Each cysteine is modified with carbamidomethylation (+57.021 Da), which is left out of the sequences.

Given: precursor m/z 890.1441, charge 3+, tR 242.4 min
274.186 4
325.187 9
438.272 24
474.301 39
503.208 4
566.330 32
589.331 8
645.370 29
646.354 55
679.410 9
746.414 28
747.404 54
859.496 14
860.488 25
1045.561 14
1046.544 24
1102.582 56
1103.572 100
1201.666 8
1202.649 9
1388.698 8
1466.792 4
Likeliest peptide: AGIPAGVLSVVTGSAGEVGGELTGN(+0.98)SLVR
Match probability: 90%
Precursor mass error: +1.0 ppm
Bonds covered: 12 of 28
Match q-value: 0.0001
Protein: Glutarate-semialdehyde dehydrogenase (davD, Q88RC0)
Location: 199-227
Species: Pseudomonas putida
Measured neutral mass: 2667.410 Da
Annotation: 1103.572 (y11); 646.354 (y6); 747.404 (y7); 474.301 (y4); 566.330 (b7); 860.488 (y8); 438.272 (int. PAGVL); 1046.544 (y10); 325.187 (int. PAGV); 679.410 (b8); 1202.649 (y12); 1388.698 (y14); 589.331 (y5); 274.186 (y2); 1466.792 (b17)

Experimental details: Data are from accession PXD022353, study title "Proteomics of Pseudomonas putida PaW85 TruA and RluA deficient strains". Taxonomy: Pseudomonas putida KT2440. Sample conditions: strain: PaW85 (KT2440 isogenic); material: whole cells; genotype: truA deletion; medium: M9 glucose + casamino acids; time: mid-log phase. For digestion, trypsin was used. What were the spectra measured on? LTQ Orbitrap XL.